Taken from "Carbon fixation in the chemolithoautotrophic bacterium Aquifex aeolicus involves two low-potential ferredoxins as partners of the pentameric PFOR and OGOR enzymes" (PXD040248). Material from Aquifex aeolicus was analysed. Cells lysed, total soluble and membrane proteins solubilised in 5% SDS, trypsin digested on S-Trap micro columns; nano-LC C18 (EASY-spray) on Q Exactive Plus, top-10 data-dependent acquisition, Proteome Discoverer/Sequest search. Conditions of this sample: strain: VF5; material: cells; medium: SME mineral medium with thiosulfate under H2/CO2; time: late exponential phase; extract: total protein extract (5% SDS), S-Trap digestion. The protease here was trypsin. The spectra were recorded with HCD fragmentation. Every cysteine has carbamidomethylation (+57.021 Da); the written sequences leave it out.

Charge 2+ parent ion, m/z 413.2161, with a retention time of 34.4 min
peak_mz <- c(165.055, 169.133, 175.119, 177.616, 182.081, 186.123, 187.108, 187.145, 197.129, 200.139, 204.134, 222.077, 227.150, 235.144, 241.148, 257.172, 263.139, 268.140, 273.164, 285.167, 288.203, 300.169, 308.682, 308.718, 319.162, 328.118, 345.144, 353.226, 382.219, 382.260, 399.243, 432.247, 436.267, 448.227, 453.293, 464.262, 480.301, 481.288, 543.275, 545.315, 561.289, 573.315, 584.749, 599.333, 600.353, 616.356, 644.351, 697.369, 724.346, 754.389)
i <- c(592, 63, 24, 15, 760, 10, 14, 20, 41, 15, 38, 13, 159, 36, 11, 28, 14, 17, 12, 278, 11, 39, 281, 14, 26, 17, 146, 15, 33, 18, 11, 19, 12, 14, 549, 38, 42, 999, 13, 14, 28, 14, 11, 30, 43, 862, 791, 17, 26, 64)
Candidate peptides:
#1 AGRPVYY - 0.99
Modified residues: none; Formula: C39H56N10O10; Error: -0.5 ppm; Matched intensity: 75%; Protein match: Ketol-acid reductoisomerase (NADP(+)) (ilvC, O67289); Location: 296-302; Organism: Aquifex aeolicus; Measured neutral mass: 824.418 Da; Termini: one end was not made by the enzyme; Order not fixed by the main ion series: none
Peak annotations:
mz,ion
182.08,y1 +Y
345.14,y2 +Y
697.37,y5 +RPV
754.39,y6 +G
285.17,b3 +AGR
382.22,b4 +P
481.29,b5 +V
241.15,b5(2+)
644.35,b6 +Y
268.14,b3-NH3
464.26,b5-NH3
257.17,a3
453.29,a5
616.36,a6
169.13,PV-CO internal
197.13,PV internal
235.14,VY-CO internal
263.14,VY internal